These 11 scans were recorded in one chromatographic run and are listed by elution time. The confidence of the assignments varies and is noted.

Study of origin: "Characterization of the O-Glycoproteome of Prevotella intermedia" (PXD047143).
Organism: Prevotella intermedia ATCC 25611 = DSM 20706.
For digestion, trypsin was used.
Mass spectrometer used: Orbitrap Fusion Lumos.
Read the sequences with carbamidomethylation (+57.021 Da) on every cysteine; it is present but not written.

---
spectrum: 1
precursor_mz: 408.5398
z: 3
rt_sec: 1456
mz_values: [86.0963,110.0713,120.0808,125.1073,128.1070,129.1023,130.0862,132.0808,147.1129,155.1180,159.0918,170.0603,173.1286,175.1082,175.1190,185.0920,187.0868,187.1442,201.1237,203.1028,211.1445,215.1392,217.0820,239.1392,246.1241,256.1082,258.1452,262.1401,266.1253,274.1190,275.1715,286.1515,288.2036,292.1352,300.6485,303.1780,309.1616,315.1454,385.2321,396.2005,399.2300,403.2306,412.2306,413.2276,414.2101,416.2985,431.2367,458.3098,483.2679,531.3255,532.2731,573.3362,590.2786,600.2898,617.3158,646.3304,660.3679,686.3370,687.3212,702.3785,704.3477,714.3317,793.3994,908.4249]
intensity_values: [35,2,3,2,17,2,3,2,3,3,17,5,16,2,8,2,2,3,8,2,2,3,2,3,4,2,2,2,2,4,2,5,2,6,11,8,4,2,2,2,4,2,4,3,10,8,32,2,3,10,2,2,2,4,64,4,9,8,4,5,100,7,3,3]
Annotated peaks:
86.0963,Imm-L/I
110.0713,Imm-H
120.0808,Imm-F
129.1023,y1-H2O
130.0862,y1-NH3
147.1129,y1
187.1442,a2
215.1392,b2
258.1452,y2-NH3
275.1715,y2
412.2306,y3
483.2679,y4
646.3304,y5
793.3994,y6
908.4249,y7
Proposed peptides:
1) ITTDFYAHQK | 90%
Calculated mass: 1222.5982 Da; Explained intensity: 15%; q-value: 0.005

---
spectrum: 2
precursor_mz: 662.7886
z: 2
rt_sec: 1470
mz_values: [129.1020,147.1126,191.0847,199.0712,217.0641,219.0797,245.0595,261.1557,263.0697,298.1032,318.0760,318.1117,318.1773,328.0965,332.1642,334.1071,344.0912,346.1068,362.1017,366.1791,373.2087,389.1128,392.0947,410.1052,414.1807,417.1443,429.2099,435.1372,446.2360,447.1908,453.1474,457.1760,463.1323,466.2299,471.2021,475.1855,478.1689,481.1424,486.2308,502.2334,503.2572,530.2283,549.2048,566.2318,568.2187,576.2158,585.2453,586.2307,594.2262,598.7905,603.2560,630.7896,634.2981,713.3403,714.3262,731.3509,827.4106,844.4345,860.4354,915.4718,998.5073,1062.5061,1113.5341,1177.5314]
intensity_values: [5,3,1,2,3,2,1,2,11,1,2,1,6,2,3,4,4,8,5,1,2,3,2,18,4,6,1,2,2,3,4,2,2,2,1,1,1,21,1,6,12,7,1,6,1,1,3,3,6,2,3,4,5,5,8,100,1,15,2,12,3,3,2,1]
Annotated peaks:
129.1020,y1-H2O
147.1126,y1
191.0847,internal M(ox)A-CO
199.0712,b2-CH4SO
219.0797,internal M(ox)A
245.0595,b2-H2O
261.1557,y2
263.0697,b2
318.1773,y3
332.1642,internal M(ox)AL
334.1071,internal DM(ox)A
346.1068,b3-CH4SO
366.1791,y7²⁺
392.0947,b3-H2O
410.1052,b3
414.1807,internal PMGQ
417.1443,b4-CH4SO
429.2099,y4-NH3
446.2360,y4
447.1908,internal DM(ox)AL
453.1474,a4
463.1323,b4-H2O
471.2021,internal PMGQG
481.1424,b4
486.2308,y5-NH3
503.2572,y5
530.2283,b5-CH4SO
566.2318,a5
576.2158,b5-H2O
585.2453,internal PMGQGN
594.2262,b5
630.7896,p-CH4SO²⁺
634.2981,y6
714.3262,y7-NH3
731.3509,y7
827.4106,y8-NH3
844.4345,y8
915.4718,y9
998.5073,y10-CH4SO
1062.5061,y10
1113.5341,y11-CH4SO
1177.5314,y11
Proposed peptides:
1) M(ox)DM(ox)ALPMGQGNK | 99%
Calculated mass: 1323.5621 Da; Explained intensity: 85%; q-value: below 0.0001

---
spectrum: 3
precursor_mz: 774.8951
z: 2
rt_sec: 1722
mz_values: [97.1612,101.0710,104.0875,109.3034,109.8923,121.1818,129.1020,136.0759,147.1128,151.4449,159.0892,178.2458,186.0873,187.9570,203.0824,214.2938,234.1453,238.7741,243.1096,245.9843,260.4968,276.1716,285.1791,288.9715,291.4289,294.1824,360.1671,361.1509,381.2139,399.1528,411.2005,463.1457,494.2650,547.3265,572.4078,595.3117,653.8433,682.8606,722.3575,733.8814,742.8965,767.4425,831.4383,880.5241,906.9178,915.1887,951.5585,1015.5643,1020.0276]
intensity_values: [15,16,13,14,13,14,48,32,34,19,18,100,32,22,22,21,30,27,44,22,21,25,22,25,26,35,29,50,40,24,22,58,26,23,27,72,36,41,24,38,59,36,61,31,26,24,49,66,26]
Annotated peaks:
101.0710,Imm-Q
129.1020,y1-H2O
136.0759,Imm-Y
147.1128,y1
186.0873,b2
234.1453,y2
243.1096,b3
494.2650,y4
595.3117,y5
653.8433,y11²⁺
742.8965,p-CH4SO²⁺
767.4425,y7-CH4SO
831.4383,y7
880.5241,y8-CH4SO
951.5585,y9-CH4SO
1015.5643,y9
Proposed peptides:
1) ANGYQALHVTLM(ox)SK | 99%
Calculated mass: 1547.7766 Da; Explained intensity: 42%; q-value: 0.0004

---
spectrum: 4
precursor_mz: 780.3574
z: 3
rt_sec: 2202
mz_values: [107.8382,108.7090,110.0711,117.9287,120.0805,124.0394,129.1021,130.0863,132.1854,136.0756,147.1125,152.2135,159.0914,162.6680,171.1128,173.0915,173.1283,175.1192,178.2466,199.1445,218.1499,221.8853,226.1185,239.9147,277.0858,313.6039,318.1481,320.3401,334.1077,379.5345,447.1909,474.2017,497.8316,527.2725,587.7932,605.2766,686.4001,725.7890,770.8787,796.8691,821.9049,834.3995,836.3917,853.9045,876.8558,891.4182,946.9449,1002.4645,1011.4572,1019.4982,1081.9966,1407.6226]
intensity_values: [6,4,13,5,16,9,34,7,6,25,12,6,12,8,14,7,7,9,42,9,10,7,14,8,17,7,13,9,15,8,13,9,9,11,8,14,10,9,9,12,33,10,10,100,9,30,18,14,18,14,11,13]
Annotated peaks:
129.1021,y1-H2O
130.0863,y1-NH3
147.1125,y1
159.0914,Imm-W
171.1128,b2
218.1499,y2
318.1481,b3
334.1077,internal GM(ox)E
447.1909,b4
796.8691,y14-NH3²⁺
821.9049,y15-CH4SO²⁺
834.3995,y7
853.9045,y15²⁺
891.4182,y8
946.9449,y16²⁺
1011.4572,y17²⁺
1019.4982,y9
Proposed peptides:
1) LGM(ox)EWPQM(ox)SDLKGWQCAAAK | 90%
Calculated mass: 2338.0544 Da; Explained intensity: 49%; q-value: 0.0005

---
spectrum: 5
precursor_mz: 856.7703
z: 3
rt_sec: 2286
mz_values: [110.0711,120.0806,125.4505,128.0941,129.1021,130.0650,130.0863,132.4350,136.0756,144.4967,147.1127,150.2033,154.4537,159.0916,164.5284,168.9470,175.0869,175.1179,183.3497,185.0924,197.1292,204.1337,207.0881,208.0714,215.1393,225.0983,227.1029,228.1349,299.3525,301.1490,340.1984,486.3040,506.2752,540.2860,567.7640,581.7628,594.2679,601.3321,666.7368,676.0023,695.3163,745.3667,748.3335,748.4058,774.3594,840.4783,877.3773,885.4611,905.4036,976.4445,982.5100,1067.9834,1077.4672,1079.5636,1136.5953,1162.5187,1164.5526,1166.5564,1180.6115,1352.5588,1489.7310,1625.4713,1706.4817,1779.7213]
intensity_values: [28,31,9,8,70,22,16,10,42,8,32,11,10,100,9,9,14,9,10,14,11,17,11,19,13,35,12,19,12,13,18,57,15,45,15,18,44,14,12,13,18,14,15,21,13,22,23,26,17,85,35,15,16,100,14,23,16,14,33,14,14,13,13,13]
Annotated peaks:
110.0711,Imm-H
120.0806,Imm-F
129.1021,y1-H2O
130.0863,y1-NH3
147.1127,y1
159.0916,Imm-W
185.0924,b2-H2O
197.1292,internal IT-H2O
215.1393,internal IT
228.1349,internal QV
301.1490,internal DGK
340.1984,internal PNK
486.3040,y4
540.2860,y9²⁺
581.7628,b10²⁺
594.2679,internal PPHFD
601.3321,y5
745.3667,b13²⁺
748.4058,y6
877.3773,b8
885.4611,y7
976.4445,b9
982.5100,y8
1079.5636,y9
1162.5187,b10
1180.6115,y10
1489.7310,b13
Proposed peptides:
1) TTDGKDMQVWIITPPHFDPNKK | 99%
Calculated mass: 2567.2842 Da; Explained intensity: 63%; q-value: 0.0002

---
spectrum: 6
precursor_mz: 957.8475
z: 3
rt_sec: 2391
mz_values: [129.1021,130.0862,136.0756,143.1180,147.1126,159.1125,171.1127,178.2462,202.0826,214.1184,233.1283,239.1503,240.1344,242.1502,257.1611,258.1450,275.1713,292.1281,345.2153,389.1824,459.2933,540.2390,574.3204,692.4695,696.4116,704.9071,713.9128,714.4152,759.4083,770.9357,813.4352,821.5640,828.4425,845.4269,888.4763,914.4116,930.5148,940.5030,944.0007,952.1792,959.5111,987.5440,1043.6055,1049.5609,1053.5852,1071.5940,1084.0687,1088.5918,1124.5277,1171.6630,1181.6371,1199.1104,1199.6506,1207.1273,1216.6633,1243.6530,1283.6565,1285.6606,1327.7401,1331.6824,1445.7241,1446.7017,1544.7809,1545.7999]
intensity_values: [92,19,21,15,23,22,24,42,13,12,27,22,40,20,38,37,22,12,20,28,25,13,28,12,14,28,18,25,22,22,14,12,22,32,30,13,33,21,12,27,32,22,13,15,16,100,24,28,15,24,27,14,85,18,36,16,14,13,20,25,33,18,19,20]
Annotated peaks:
129.1021,y1-H2O
130.0862,y1-NH3
143.1180,internal GI-CO
147.1126,y1
171.1127,internal GI
202.0826,internal NS
214.1184,internal VN
242.1502,internal IQ
257.1611,y2-H2O
258.1450,y2-NH3
275.1713,y2
459.2933,y4
574.3204,y5
704.9071,b13-H2O²⁺
713.9128,b13²⁺
714.4152,b13²⁺ isotope
770.9357,b14²⁺
828.4425,b15²⁺
845.4269,b8
888.4763,y8
940.5030,b9-H2O
952.1792,p-NH3³⁺
987.5440,y9
1043.6055,a10
1049.5609,b19²⁺
1053.5852,b10-H2O
1071.5940,b10
1084.0687,b20-H2O²⁺
1088.5918,y10
1171.6630,a11
1181.6371,b11-H2O
1199.6506,b11
1207.1273,b22²⁺
1216.6633,y11
1327.7401,b12
1331.6824,y12
1445.7241,y13
1544.7809,y14
Proposed peptides:
1) EAGINRGFIIQKVNDQTVNSIDALQK | 99%
Calculated mass: 2870.5250 Da; Explained intensity: 68%; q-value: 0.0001

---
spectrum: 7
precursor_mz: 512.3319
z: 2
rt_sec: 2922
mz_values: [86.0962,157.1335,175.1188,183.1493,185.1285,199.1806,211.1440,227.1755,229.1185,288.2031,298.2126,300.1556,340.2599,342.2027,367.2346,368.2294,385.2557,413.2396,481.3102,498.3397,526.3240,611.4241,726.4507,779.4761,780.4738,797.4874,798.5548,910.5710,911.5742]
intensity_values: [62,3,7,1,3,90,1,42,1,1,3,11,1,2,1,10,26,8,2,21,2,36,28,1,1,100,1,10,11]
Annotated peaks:
86.0962,Imm-L/I
157.1335,internal LA-CO
175.1188,y1
183.1493,internal LP-CO
185.1285,internal LA
199.1806,a2
211.1440,internal LP
227.1755,b2
229.1185,internal DL
288.2031,y2
298.2126,b3
300.1556,internal LAD
342.2027,internal DLL
368.2294,y3-NH3
385.2557,y3
413.2396,b4
481.3102,y4-NH3
498.3397,y4
526.3240,b5
611.4241,y5
726.4507,y6
779.4761,y7-H2O
797.4874,y7
910.5710,y8
911.5742,y8 isotope
Proposed peptides:
1) LLADLLPLR | 99%
Calculated mass: 1022.6488 Da; Explained intensity: 99%; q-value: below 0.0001

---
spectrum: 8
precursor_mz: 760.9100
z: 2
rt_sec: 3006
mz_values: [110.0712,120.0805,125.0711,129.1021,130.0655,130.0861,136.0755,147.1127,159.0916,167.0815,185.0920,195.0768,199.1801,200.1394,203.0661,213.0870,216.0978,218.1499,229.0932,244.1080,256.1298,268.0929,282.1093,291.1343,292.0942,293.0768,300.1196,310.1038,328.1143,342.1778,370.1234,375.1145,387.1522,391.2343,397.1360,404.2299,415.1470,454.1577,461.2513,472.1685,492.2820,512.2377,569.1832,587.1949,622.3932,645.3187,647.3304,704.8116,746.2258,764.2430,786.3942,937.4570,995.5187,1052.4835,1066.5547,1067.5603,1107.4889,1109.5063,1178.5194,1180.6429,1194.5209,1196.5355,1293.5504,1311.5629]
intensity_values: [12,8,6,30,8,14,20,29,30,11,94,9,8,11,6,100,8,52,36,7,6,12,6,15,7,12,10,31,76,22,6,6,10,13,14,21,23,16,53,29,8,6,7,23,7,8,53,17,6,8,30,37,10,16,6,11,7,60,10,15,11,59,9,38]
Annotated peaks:
120.0805,Imm-F
129.1021,y1-H2O
130.0861,y1-NH3
147.1127,y1
229.0932,b2
342.1778,b3
391.2343,y3
492.2820,y4
995.5187,y8
1066.5547,y9
Proposed peptides:
1) NNILAFDLQTPFK | 90%
Calculated mass: 1519.8035 Da; Explained intensity: 13%; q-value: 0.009

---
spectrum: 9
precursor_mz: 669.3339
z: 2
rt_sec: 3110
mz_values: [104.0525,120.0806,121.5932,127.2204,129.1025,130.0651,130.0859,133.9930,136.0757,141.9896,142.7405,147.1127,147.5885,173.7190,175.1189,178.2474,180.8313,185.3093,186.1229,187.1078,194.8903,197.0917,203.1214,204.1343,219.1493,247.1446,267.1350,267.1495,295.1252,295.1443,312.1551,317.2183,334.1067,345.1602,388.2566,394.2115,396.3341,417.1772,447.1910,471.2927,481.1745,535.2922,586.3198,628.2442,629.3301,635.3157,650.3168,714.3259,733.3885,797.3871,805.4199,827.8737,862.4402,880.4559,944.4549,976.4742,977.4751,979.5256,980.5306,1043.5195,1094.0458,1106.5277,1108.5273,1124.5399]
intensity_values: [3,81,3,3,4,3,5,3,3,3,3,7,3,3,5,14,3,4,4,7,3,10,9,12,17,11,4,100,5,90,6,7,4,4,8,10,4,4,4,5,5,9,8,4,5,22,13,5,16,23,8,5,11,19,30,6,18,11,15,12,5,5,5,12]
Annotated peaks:
104.0525,Imm-M
120.0806,Imm-F
129.1025,y1-H2O
130.0859,y1-NH3
147.1127,y1
186.1229,y2-H2O
187.1078,y2-NH3
204.1343,y2
219.1493,internal FV-CO
247.1446,internal FV
267.1495,a2
295.1443,b2
317.2183,y3
334.1067,internal DM(ox)A
388.2566,y4
394.2115,b3
447.1910,internal DM(ox)AI
471.2927,y5-CH4SO
481.1745,internal FDM(ox)A
535.2922,y5
586.3198,y6-CH4SO
650.3168,y6
733.3885,y7-CH4SO
797.3871,y7
880.4559,y8-CH4SO
944.4549,y8
979.5256,y9-CH4SO
1043.5195,y9
Proposed peptides:
1) FFVFFDM(ox)AIGK | 99%
Calculated mass: 1336.6526 Da; Explained intensity: 70%; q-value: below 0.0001

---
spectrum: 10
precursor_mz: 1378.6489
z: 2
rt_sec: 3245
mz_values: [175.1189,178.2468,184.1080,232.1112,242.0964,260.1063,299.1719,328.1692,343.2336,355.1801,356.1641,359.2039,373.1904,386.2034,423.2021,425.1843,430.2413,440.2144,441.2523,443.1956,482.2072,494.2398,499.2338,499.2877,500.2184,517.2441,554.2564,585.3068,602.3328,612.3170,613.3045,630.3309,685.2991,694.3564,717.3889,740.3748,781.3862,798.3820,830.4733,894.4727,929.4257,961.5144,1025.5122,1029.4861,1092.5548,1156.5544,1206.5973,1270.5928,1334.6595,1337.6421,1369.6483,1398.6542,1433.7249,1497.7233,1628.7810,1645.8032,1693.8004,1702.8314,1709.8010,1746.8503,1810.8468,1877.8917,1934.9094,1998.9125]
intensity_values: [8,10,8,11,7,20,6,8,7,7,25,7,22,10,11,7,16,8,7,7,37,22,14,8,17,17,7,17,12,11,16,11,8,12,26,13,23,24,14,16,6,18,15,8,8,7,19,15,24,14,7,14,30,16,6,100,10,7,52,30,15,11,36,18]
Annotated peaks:
175.1189,y1
232.1112,a2
242.0964,b2-H2O
260.1063,b2
299.1719,internal GIQ
355.1801,b3-H2O
356.1641,b3-NH3
359.2039,y3-CH4SO
373.1904,b3
386.2034,internal SGIQ
423.2021,y3
430.2413,y4-CH4SO
440.2144,internal PDVQ
443.1956,b4-NH3
494.2398,y4
499.2338,b5-H2O
500.2184,b5-NH3
517.2441,b5
554.2564,internal PDVQN
602.3328,a6
612.3170,b6-H2O
613.3045,b6-NH3
630.3309,b6
685.2991,internal PDVQNM
694.3564,y6
717.3889,y7-CH4SO
740.3748,b7-H2O
781.3862,y7
798.3820,b8-NH3
830.4733,y8-CH4SO
894.4727,y8
929.4257,b9-NH3
961.5144,y9-CH4SO
1025.5122,y9
1029.4861,b10-H2O
1092.5548,y10-CH4SO
1156.5544,y10
1206.5973,y11-CH4SO
1270.5928,y11
1334.6595,y12-CH4SO
1369.6483,p-H2O²⁺
1398.6542,y12
1433.7249,y13-CH4SO
1497.7233,y13
1645.8032,y15-CH4SO
1709.8010,y15
1746.8503,y16-CH4SO
1810.8468,y16
1877.8917,y17-CH4SO
1934.9094,y18-CH4SO
1998.9125,y18
Proposed peptides:
1) QMLSGIQGMTPDVQNMMLSSIATM(ox)R | 50%
2) QMLSGIQGMTPDVQNMMLSSLATM(ox)R | 50%

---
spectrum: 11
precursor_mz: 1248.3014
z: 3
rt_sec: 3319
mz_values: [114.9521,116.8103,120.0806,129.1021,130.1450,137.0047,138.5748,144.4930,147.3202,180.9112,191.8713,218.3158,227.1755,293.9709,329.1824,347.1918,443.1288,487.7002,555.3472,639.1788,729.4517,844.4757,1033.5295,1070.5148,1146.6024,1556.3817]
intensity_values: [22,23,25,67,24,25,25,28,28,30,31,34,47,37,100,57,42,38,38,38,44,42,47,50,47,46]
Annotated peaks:
120.0806,Imm-F
129.1021,y1-H2O
329.1824,b3
555.3472,b5
844.4757,b15-H2O²⁺
1033.5295,b9
1146.6024,b10
Proposed peptides:
1) AKELLEDYALFVLVTENKVDGHQGNESGDPVEVK | 60%